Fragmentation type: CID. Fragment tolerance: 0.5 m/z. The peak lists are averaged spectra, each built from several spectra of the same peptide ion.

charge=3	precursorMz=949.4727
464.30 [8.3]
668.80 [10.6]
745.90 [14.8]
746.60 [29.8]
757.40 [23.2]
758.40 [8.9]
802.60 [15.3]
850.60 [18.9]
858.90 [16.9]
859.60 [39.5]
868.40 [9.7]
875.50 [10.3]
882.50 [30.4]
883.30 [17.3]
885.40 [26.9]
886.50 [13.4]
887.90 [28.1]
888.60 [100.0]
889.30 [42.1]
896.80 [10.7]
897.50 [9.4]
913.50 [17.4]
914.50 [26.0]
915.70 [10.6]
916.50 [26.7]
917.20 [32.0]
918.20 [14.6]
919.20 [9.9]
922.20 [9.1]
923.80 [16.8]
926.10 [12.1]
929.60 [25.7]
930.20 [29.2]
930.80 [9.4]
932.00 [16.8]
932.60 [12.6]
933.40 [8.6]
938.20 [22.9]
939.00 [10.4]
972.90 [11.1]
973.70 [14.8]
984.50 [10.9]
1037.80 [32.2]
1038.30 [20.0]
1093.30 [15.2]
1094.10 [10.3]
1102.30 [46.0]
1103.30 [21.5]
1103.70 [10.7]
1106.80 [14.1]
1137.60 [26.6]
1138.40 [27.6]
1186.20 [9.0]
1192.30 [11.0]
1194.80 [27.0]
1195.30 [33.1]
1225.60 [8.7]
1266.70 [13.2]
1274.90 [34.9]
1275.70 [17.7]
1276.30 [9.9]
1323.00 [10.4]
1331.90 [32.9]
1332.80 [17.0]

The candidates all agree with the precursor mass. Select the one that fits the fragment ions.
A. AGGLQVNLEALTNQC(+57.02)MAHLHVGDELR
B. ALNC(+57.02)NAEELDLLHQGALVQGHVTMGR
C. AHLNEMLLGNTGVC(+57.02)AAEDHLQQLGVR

B
A count of matched b and y ions gives 4 for A, 19 for B and 5 for C.

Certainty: 99%
Annotation: 1102.30 is y20 2+, 1274.90 is y23 2+, 1331.90 is y24 2+, 1037.80 is y19 2+, 1194.80 is y22 2+, 885.40 is y8, 916.50 is y17 2+, 1137.60 is y21 2+, 757.40 is y7, 858.90 is y16 2+, 932.00 is b17 2+, 802.60 is y15 2+ or b14-H2O 2+, 745.90 is y14 2+, 886.50 is y8 isotope, 1192.30 is b22 2+, 984.50 is y9, 875.50 is b16 2+, 868.40 is y8-NH3, 758.40 is y7 isotope, 1225.60 is y12, 464.30 is y4